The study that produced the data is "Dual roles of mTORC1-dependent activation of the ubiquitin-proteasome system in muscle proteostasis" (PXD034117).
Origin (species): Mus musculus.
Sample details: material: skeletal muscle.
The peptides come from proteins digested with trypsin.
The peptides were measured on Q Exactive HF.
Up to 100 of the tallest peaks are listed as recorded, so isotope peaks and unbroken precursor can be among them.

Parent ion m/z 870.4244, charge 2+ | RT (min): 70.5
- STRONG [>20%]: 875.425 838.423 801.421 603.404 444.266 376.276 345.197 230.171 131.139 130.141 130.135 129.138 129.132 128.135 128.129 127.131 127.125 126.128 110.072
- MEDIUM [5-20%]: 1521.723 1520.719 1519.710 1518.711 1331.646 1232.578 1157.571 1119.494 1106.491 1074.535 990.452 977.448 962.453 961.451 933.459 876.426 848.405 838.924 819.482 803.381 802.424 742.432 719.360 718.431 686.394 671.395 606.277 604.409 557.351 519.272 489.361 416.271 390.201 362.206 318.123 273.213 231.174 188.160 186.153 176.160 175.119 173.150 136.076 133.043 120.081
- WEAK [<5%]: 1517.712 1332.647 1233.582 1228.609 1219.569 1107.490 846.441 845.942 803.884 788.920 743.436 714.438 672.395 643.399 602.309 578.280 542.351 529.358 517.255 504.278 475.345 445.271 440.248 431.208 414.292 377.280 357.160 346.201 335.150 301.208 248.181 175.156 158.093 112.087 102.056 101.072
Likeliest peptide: (+229.16)-DVIEDC(+57.02)LM(+15.99)ALC(+57.02)R
Match confidence: confident, 99%
Alternative assignments: none in contention
Intensity explained: 78%
Cleavages seen: 10 of 11
Protein: Ryanodine receptor 1 (Ryr1, E9PZQ0)
Protein positions: 2602-2613
Observed mass: 1738.834 Da
Peak annotations: 175.12 (y1) | 335.15 (y2) | 519.27 (y4) | 390.20 (y6²⁺) | 345.20 (b1) | 444.27 (b2) | 557.35 (b3) | 686.39 (b4) | 801.42 (b5) | 961.45 (b6) | 1074.54 (b7) | 158.09 (y1-NH3) | 318.12 (y2-NH3) | 431.21 (y3-NH3) | 602.31 (y5-CH4SO) | 875.43 (y7-CH4SO) | 990.45 (y8-CH4SO) | 1119.49 (y9-CH4SO) | 1232.58 (y10-CH4SO) | 1331.65 (y11-CH4SO) | 1157.57 (b8-CH4SO) | 1228.61 (b9-CH4SO) | 416.27 (a2) | 529.36 (a3) | 933.46 (a6) | 838.42 (p-CH4SO²⁺) | 102.06 (immonium E) | 112.09 (immonium R-NH3) | 133.04 (immonium C(cam)) | 230.17 (cleaved tag) | 126.13 (reporter) | 127.13 (reporter) | 127.13 (reporter) | 128.13 (reporter) | 128.14 (reporter) | 129.13 (reporter) | 129.14 (reporter) | 130.14 (reporter) | 130.14 (reporter) | 131.14 (reporter) | 231.17 (cleaved tag+i) | 346.20 (b1+i) | 445.27 (b2+i) | 802.42 (b5+i) | 838.92 (p-CH4SO²⁺+i) | 876.43 (y7-CH4SO+i) | 962.45 (b6+i) | 1233.58 (y10-CH4SO+i) | 1332.65 (y11-CH4SO+i)